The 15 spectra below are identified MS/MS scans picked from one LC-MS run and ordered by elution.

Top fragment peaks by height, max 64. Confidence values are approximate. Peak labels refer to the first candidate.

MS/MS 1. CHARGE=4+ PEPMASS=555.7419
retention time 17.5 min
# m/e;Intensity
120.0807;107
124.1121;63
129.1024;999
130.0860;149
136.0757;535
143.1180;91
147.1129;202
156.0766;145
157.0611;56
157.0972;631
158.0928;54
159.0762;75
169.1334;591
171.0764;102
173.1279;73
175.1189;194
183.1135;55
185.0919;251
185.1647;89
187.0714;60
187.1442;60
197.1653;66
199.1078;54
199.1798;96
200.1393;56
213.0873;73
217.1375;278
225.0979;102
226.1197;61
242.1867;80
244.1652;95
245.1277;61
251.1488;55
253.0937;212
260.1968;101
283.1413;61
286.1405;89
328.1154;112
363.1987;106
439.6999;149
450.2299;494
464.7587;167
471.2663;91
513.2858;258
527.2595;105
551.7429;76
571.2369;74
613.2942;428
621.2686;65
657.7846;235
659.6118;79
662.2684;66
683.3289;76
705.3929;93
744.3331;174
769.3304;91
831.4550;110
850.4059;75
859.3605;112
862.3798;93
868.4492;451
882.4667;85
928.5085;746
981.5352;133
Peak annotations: 363.1987: y3 +TRS; 450.2299: y4 +S; 613.2942: y5 +Y; 744.3331: y6 +M; 859.3605: y7 +D; 551.7429: y9 2+ +DK; 657.7846: y11 2+ +PD; 769.3304: b7; 217.1375: a2; 328.1154: internal-PDD; 571.2369: internal-PDDKD; 136.0757: immonium Y
Top hit: LMDHGQSHPDDKDMYSTRS (very high, 99%)
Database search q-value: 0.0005
Protein match: MICOS complex subunit Mic27 (Apool, Q78IK4)
Protein positions: 247-265
Observed mass: 2218.938 Da

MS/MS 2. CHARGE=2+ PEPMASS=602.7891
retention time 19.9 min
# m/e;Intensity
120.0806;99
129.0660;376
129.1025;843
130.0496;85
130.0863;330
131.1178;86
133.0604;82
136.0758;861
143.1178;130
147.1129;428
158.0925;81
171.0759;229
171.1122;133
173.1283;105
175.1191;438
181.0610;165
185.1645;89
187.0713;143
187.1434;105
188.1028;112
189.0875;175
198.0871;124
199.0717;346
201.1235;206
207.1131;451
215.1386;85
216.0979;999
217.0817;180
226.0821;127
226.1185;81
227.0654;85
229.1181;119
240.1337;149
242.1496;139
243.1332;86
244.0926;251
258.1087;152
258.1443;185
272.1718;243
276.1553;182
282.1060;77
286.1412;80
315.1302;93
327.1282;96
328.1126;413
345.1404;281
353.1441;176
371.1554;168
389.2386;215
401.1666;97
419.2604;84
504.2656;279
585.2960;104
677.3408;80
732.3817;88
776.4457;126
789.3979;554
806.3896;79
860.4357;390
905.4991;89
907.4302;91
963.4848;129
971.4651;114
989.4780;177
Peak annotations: 147.1129: y1 +K; 276.1553: y2 +E; 389.2386: y3 +L; 504.2656: y4 +D; 732.3817: y6 +EV; 789.3979: y7 +G; 860.4357: y8 +A; 989.4780: y9 +E; 216.0979: b2 +TN; 345.1404: b3 +E; 129.1025: y1-H2O; 130.0863: y1-NH3; 258.1443: y2-H2O; 971.4651: y9-H2O; 198.0871: b2-H2O; 199.0717: b2-NH3; 327.1282: b3-H2O; 328.1126: b3-NH3; 188.1028: a2; 258.1087: internal-EAG; 286.1412: internal-GEV; 315.1302: internal-NEA; 401.1666: internal-GEVD
Top hit: TNEAGEVDLEK (very high, 99%)
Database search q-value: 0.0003
Observed mass: 1203.564 Da

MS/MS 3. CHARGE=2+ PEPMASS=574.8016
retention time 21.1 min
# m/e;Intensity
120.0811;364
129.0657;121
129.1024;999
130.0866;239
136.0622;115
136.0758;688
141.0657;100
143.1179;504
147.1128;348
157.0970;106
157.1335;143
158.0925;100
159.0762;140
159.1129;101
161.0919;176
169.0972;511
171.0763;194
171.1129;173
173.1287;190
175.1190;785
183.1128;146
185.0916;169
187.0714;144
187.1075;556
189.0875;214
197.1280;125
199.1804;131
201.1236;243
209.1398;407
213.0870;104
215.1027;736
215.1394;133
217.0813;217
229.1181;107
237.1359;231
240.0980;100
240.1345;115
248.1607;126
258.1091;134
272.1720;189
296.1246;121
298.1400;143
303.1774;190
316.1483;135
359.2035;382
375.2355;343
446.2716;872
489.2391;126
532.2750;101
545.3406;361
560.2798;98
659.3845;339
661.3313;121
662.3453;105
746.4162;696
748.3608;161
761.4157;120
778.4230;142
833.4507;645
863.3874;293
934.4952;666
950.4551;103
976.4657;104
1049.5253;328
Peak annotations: 175.1190: y1 +R; 659.3845: y5; 746.4162: y6 +S; 833.4507: y7 +S; 934.4952: y8 +T; 215.1027: b2 +DV; 316.1483: b3 +T; 158.0925: y1-NH3; 298.1400: b3-H2O; 187.1075: a2
Top hit: DVTSSSRQIR (high, 90%)
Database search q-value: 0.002
Protein match: Keratin, type I cytoskeletal 14 (KRT14, P02533)
Protein positions: 440-449
Observed mass: 1147.589 Da

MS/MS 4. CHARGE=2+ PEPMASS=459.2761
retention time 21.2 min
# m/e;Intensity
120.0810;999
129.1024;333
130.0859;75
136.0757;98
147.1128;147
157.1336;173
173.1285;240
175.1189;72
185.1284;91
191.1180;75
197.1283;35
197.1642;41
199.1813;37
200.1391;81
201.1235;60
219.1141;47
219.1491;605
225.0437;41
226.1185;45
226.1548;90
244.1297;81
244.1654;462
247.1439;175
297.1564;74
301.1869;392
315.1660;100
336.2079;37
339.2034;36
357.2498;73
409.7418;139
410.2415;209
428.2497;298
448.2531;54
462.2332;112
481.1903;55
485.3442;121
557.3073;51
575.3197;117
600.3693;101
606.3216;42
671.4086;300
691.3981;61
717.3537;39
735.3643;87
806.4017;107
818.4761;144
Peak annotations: 147.1128: y1 +K; 244.1654: y2 +P; 357.2498: y3 +L; 485.3442: y4 +K; 600.3693: y5 +D; 671.4086: y6 +A; 336.2079: y6 2+; 818.4761: y7 +F; 409.7418: y7 2+; 247.1439: b2 +VF; 129.1024: y1-H2O; 130.0859: y1-NH3; 226.1548: y2-H2O; 219.1491: a2; 191.1180: internal-FA-CO; 219.1141: internal-FA; 244.1297: internal-DK; 315.1660: internal-ADK; 428.2497: internal-ADKL; 462.2332: internal-FADK; 120.0810: immonium F
Top hit: VFADKLPK (very high, 99%)
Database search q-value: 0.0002
Observed mass: 916.538 Da

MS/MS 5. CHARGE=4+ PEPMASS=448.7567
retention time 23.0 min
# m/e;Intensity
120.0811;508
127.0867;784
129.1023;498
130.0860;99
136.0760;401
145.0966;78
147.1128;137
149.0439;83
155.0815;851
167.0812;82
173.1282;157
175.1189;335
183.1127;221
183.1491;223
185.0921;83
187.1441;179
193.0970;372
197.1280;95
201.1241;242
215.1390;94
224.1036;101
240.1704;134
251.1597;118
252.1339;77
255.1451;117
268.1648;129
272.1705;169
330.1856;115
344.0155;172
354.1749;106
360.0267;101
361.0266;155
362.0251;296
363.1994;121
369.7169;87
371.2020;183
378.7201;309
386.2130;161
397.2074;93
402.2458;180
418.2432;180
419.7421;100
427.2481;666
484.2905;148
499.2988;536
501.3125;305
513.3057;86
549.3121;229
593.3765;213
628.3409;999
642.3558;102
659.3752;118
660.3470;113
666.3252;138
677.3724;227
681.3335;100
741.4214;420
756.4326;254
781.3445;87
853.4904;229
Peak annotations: 147.1128: y1 +K; 501.3125: y4 +PTR; 251.1597: y4 2+; 659.3752: y6 +GT; 756.4326: y7 +P; 378.7201: y7 2+; 853.4904: y8 +P; 427.2481: y8 2+; 371.2020: b4; 484.2905: b5 +L; 642.3558: b7 +TG; 549.3121: b17 3+; 129.1023: y1-H2O; 130.0860: y1-NH3; 369.7169: y7-H2O 2+; 418.2432: y8-H2O 2+; 354.1749: b4-NH3; 252.1339: internal-PPG
Top hit: KGQGLTGPSLPPGTPTRK (high, 90%)
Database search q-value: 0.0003
Protein match: Peroxisomal bifunctional enzyme (Ehhadh, Q9DBM2)
Protein positions: 530-547
Observed mass: 1790.998 Da

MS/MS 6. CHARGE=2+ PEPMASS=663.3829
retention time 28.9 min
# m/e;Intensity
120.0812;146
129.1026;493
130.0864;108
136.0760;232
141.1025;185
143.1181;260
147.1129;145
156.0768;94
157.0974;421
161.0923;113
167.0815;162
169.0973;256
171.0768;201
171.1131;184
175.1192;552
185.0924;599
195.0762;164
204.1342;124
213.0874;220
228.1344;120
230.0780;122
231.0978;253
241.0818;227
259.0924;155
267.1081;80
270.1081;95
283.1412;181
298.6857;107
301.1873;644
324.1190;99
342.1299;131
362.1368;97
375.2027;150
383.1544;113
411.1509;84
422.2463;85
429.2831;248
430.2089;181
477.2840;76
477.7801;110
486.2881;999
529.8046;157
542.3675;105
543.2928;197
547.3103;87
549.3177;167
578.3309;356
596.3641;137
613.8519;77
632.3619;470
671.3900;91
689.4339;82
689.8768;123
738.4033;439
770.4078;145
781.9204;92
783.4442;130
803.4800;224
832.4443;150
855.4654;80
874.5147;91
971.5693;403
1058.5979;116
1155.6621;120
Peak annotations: 147.1129: y1 +K; 204.1342: y2 +G; 301.1873: y3 +P; 429.2831: y4 +K; 542.3675: y5 +I; 689.4339: y6 +F; 803.4800: y7 +N; 874.5147: y8 +A; 971.5693: y9 +P; 486.2881: y9 2+; 1058.5979: y10 +S; 529.8046: y10 2+; 1155.6621: y11 +P; 578.3309: y11 2+; 613.8519: y12 2+ +A; 171.1131: b2 +VA; 129.1026: y1-H2O; 130.0864: y1-NH3; 477.7801: y9-NH3 2+; 143.1181: a2; 283.1412: internal-PAN; 375.2027: internal-NFI; 430.2089: internal-PANF; 543.2928: internal-PANFI; 671.3900: internal-PANFIK; 120.0812: immonium F
Top hit: VAPSPANFIKPGK (very high, 99%)
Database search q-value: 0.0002
Protein match: Glutathione hydrolase 1 proenzyme (Ggt1, Q60928)
Protein positions: 434-446
Observed mass: 1324.751 Da

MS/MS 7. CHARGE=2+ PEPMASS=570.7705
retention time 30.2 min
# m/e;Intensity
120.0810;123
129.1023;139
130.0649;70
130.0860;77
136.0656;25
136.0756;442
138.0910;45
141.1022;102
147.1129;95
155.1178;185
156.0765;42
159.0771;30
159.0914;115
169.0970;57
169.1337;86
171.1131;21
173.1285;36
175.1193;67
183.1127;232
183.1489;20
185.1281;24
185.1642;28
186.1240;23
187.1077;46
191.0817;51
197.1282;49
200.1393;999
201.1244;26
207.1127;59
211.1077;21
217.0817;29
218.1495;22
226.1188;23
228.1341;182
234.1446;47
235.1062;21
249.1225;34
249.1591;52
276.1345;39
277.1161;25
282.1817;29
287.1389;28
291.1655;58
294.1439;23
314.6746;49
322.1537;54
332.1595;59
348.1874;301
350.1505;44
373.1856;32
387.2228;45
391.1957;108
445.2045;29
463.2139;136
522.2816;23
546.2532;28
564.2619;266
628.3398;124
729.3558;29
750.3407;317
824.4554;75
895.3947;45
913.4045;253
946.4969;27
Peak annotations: 147.1129: y1 +K; 234.1446: y2 +S; 291.1655: y3 +G; 348.1874: y4 +G; 463.2139: y5 +D; 564.2619: y6 +T; 750.3407: y7 +W; 913.4045: y8 +Y; 228.1341: b2 +NL; 391.1957: b3 +Y; 129.1023: y1-H2O; 130.0860: y1-NH3; 445.2045: y5-H2O; 546.2532: y6-H2O; 895.3947: y8-H2O; 211.1077: b2-NH3; 373.1856: b3-H2O; 200.1393: a2; 217.0817: internal-TD; 322.1537: internal-YW-CO; 350.1505: internal-YW; 136.0756: immonium Y; 159.0914: immonium W
Top hit: NLYWTDGGSK (very high, 99%)
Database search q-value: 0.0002
Protein match: Low-density lipoprotein receptor-related protein 2 (Lrp2, A2ARV4)
Protein positions: 796-805
Observed mass: 1139.526 Da

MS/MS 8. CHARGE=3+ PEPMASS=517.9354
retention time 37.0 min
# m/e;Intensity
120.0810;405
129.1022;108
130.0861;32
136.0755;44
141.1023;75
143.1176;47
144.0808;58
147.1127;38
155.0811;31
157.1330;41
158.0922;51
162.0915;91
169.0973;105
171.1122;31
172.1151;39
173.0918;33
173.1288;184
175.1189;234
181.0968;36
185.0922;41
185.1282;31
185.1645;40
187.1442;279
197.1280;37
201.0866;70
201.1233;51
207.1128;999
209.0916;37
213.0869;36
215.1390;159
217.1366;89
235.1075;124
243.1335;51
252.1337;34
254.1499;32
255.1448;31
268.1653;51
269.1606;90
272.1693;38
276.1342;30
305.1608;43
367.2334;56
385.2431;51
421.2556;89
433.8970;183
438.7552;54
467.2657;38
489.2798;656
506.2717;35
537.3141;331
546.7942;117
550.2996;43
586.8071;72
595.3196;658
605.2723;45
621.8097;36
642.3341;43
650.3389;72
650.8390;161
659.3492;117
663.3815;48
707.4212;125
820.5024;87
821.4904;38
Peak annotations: 175.1189: y1 +R; 421.2556: y3 +VF; 550.2996: y4 +E; 663.3815: y5 +I; 438.7552: y7 2+ +GR; 489.2798: y8 2+ +T; 546.7942: y9 2+ +D; 595.3196: y10 2+ +P; 659.3492: y11 2+ +Q; 235.1075: b2 +SF; 158.0922: y1-NH3; 305.1608: y2-NH3; 586.8071: y10-NH3 2+; 650.3389: y11-H2O 2+; 650.8390: y11-NH3 2+; 207.1128: a2; 185.0922: internal-PD-CO; 213.0869: internal-PD; 215.1390: internal-IE-CO; 243.1335: internal-IE; 276.1342: internal-FQ; 120.0810: immonium F
Top hit: SFQPDTGRIEVFR (very high, 99%)
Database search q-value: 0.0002
Observed mass: 1550.784 Da

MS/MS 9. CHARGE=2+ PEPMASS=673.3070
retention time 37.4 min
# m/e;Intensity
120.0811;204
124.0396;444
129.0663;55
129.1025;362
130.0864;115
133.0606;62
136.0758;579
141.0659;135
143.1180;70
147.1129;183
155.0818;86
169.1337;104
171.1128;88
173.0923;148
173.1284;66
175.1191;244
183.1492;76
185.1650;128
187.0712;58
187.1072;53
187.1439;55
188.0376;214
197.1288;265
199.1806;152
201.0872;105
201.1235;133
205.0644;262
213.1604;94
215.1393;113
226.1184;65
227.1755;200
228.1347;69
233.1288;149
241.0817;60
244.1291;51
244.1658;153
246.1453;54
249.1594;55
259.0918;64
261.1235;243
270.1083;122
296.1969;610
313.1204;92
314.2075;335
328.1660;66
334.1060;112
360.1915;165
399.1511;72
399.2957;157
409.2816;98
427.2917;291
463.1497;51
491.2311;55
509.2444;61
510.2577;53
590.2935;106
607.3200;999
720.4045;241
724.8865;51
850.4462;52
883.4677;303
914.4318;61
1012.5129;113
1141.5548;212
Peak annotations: 175.1191: y1 +R; 607.3200: y5; 720.4045: y6 +I; 883.4677: y7 +Y; 1012.5129: y8 +E; 1141.5548: y9 +E; 205.0644: b2 +GM[Oxidation]; 334.1060: b3 +E; 463.1497: b4 +E; 590.2935: y5-NH3; 141.0659: b2-CH4SO; 270.1083: b3-CH4SO; 399.1511: b4-CH4SO; 120.0811: immonium F; 136.0758: immonium Y
Top hit: GM[Oxidation]EEYIPSTFR (very high, 99%)
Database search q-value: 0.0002
Protein match: N-acetyltransferase 8F1 (Nat8f1, Q9JIZ0)
Protein positions: 24-34
Observed mass: 1344.599 Da

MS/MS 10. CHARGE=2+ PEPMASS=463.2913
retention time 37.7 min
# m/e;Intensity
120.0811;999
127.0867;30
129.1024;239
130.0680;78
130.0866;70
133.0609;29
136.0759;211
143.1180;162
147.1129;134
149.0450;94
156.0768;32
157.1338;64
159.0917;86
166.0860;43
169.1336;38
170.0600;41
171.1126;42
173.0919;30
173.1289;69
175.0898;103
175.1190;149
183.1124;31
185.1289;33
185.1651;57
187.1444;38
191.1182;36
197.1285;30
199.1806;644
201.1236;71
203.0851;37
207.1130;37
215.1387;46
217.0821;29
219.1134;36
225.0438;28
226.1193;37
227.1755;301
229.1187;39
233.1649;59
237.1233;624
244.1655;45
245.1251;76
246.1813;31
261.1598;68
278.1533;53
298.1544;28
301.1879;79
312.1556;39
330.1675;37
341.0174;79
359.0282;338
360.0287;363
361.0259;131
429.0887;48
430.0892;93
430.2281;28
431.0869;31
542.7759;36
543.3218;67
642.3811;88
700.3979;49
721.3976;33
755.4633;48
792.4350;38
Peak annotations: 147.1129: y1 +K; 244.1655: y2 +P; 301.1879: y3 +G; 430.2281: y4 +E; 642.3811: y6 +VL; 755.4633: y7 +L; 171.1126: b2 +GL; 129.1024: y1-H2O; 130.0866: y1-NH3; 143.1180: a2
Top hit: GLLVLEGPK (high, 90%)
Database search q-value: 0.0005
Protein match: Cytochrome P450 4B1 (Cyp4b1, Q64462)
Protein positions: 125-133
Observed mass: 924.568 Da

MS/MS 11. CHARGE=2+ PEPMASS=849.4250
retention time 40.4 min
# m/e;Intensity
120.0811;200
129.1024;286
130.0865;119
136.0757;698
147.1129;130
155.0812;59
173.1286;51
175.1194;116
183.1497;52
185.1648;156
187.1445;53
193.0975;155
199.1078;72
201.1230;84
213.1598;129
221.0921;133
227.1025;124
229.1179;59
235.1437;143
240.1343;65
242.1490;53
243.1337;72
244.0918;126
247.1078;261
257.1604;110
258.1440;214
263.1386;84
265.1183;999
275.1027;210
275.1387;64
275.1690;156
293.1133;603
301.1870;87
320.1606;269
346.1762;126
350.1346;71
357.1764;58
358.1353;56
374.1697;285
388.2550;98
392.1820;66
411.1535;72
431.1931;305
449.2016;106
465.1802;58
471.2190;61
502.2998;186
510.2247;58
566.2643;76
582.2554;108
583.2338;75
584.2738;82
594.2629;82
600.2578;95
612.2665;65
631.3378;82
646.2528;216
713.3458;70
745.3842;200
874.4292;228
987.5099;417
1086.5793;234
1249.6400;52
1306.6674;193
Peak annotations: 147.1129: y1 +K; 275.1690: y2 +Q; 388.2550: y3 +I; 502.2998: y4 +N; 631.3378: y5 +E; 745.3842: y6 +N; 874.4292: y7 +E; 987.5099: y8 +L; 1086.5793: y9 +V; 1249.6400: y10 +Y; 1306.6674: y11 +G; 293.1133: b2 +EY; 392.1820: b3 +V; 449.2016: b4 +G; 612.2665: b5 +Y; 129.1024: y1-H2O; 130.0865: y1-NH3; 257.1604: y2-H2O; 258.1440: y2-NH3; 275.1027: b2-H2O; 374.1697: b3-H2O; 431.1931: b4-H2O; 265.1183: a2; 584.2738: a5; 185.1648: internal-VL-CO; 193.0975: internal-GY-CO; 213.1598: internal-VL; 221.0921: internal-GY; 235.1437: internal-YV-CO; 242.1490: internal-IQ; 243.1337: internal-LE; 244.0918: internal-EN; 263.1386: internal-YV; 320.1606: internal-YVG; 357.1764: internal-LEN; 358.1353: internal-NEN; 471.2190: internal-NENI; 136.0757: immonium Y
Top hit: EYVGYVLENENIQK (very high, 99%)
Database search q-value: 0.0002
Protein match: Beta-1,3-galactosyl-O-glycosyl-glycoprotein beta-1,6-N-acetylglucosaminyltransferase (Gcnt1, Q09324)
Protein positions: 294-307
Observed mass: 1696.835 Da

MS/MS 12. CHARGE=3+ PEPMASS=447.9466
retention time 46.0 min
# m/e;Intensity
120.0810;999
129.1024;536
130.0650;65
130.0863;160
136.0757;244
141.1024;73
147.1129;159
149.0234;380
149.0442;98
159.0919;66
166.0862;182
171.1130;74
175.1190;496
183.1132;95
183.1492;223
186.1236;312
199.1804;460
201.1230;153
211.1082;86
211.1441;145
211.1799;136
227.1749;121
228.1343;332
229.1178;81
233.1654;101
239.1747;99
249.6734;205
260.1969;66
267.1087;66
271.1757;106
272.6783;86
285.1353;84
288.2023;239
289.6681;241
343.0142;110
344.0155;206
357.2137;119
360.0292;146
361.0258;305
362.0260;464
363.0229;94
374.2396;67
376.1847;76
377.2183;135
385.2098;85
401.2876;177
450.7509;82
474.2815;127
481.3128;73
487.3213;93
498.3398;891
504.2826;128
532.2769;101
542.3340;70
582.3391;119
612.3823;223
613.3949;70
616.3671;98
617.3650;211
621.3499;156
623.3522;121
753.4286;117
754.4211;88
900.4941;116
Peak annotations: 175.1190: y1 +R; 288.2023: y2 +I; 401.2876: y3 +L; 498.3398: y4 +P; 249.6734: y4 2+; 612.3823: y5 +N; 357.2137: b3 +IKD; 617.3650: b5 +IF; 271.1757: y2-NH3; 481.3128: y4-NH3; 376.1847: internal-DIF; 504.2826: internal-KDIF; 120.0810: immonium F
Top hit: IKDIFINPLIR (very high, 98%)
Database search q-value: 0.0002
Protein match: Solute carrier family 22 member 22 (Slc22a22, Q8R0S9)
Protein positions: 336-346
Observed mass: 1340.818 Da

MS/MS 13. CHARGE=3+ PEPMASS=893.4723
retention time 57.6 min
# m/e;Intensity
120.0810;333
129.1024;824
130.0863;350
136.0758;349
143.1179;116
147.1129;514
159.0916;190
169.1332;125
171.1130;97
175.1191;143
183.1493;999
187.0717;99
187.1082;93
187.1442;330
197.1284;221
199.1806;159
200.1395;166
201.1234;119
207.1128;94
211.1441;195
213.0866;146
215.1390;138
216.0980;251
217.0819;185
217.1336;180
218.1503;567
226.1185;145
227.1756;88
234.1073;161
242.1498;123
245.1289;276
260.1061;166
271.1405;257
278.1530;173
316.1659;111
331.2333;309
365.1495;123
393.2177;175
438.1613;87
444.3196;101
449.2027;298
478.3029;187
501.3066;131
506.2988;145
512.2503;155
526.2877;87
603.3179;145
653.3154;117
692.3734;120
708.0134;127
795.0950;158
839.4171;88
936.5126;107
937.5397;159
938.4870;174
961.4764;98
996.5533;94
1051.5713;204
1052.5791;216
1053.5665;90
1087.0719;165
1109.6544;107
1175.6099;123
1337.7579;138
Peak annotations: 147.1129: y1 +K; 218.1503: y2 +A; 331.2333: y3 +I; 444.3196: y4 +I; 937.5397: y8; 1052.5791: y9 +D; 936.5126: y16 2+; 1087.0719: y18 2+ +WD; 795.0950: y20 3+ +PI; 393.2177: b4; 506.2988: b5 +I; 692.3734: b6 +W; 129.1024: y1-H2O; 130.0863: y1-NH3; 200.1395: y2-H2O; 201.1234: y2-NH3; 207.1128: b2-H2O; 278.1530: b3-H2O; 197.1284: a2; 478.3029: a5; 512.2503: internal-PIWD; 136.0758: immonium Y; 159.0916: immonium W
Top hit: [Gln->pyro-Glu]-QLAPIWDKLGETYKDHENIIIAK (high, 90%)
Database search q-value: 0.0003
Protein match: Protein disulfide-isomerase (P4hb, P09103)
Protein positions: 404-426
Observed mass: 2677.395 Da

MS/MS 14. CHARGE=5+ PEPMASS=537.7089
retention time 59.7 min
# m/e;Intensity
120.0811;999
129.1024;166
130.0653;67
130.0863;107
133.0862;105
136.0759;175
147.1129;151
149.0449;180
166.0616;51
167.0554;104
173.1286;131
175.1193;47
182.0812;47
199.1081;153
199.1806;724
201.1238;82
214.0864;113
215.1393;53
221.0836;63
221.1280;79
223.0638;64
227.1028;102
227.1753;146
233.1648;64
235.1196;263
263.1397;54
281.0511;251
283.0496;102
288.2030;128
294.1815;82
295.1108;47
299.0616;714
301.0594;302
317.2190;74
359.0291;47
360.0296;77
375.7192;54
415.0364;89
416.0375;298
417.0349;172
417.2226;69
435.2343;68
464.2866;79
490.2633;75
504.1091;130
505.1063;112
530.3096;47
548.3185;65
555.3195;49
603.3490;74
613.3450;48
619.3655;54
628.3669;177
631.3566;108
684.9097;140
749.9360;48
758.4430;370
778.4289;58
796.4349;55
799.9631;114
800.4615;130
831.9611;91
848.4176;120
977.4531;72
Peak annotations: 147.1129: y1 +K; 317.2190: y3 +GI; 464.2866: y4 +F; 628.3669: y10 2+; 684.9097: y11 2+ +L; 758.4430: y12 2+ +F; 831.9611: y13 2+ +M[Oxidation]; 227.1753: b2 +LI; 129.1024: y1-H2O; 130.0863: y1-NH3; 619.3655: y10-H2O 2+; 749.9360: y12-NH3 2+; 799.9631: y13-CH4SO 2+; 199.1806: a2; 435.2343: internal-PHTV; 548.3185: internal-PHTVL; 120.0811: immonium F; 800.4615: y13-CH4SO 2+ M+1
Top hit: LIPHTVLTFM[Oxidation]FLEQLRKHFGIK (high, 90%)
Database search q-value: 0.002
Protein match: Mitochondrial dicarboxylate carrier (Slc25a10, Q9QZD8)
Protein positions: 262-283
Observed mass: 2683.508 Da

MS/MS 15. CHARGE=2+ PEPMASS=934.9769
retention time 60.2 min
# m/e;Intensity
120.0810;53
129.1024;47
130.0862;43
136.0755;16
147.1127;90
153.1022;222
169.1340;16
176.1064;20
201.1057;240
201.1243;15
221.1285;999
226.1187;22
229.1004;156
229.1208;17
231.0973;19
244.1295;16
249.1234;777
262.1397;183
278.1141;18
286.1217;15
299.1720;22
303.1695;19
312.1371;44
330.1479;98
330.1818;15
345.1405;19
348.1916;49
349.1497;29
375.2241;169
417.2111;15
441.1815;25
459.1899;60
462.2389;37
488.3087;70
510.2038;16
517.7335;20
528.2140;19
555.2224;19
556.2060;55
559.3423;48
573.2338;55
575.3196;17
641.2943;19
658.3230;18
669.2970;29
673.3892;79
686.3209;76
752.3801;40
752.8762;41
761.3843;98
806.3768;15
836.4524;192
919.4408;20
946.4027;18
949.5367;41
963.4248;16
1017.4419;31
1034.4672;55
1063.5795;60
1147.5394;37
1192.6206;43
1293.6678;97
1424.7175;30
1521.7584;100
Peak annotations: 147.1127: y1 +K; 262.1397: y2 +D; 375.2241: y3 +I; 488.3087: y4 +I; 559.3423: y5 +A; 673.3892: y6 +N; 836.4524: y7 +Y; 949.5367: y8 +I; 1063.5795: y9 +N; 1192.6206: y10 +E; 1293.6678: y11 +T; 1424.7175: y12 +M; 1521.7584: y13 +P; 761.3843: y13 2+; 249.1234: b2 +TF; 348.1916: b3 +V; 806.3768: b7; 129.1024: y1-H2O; 130.0862: y1-NH3; 244.1295: y2-H2O; 752.3801: y13-H2O 2+; 752.8762: y13-NH3 2+; 330.1818: b3-H2O; 221.1285: a2; 201.1057: internal-PM-CO; 229.1004: internal-PM; 231.0973: internal-TE; 278.1141: internal-YN; 299.1720: internal-NAI; 312.1371: internal-PMT-H2O; 330.1479: internal-PMT; 345.1405: internal-TEN; 349.1497: internal-YNA; 459.1899: internal-PMTE; 573.2338: internal-PMTEN; 686.3209: internal-PMTENI; 120.0810: immonium F; 136.0755: immonium Y
Top hit: TFVPMTENIYNAIIDK (very high, 99%)
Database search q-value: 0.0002
Protein match: Long-chain fatty acid transport protein 2 (Slc27a2, O35488)
Protein positions: 601-616
Observed mass: 1867.939 Da

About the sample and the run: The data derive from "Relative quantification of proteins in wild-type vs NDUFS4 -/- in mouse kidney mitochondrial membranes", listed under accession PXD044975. The sample analysed here came from Mus musculus. The study examines how loss of complex I subunit NDUFS4, in a mouse model of Leigh syndrome, affects complex I structure, assembly and function. This dataset gives label-free relative quantification of proteins in kidney mitochondrial membranes from wild-type and ndufs4 knockout littermates, with repeated injections of one sample per genotype. Kidney mitochondrial membranes (20 µg) digested with trypsin in 0.5% deoxycholate for 48 h; deoxycholate removed by ethyl acetate extraction; nano C18 reverse-phase LC, 84 min gradient; Q Exactive Plus, HCD top-10 DDA, label-free. Digestion: trypsin. Fragmentation mode: HCD.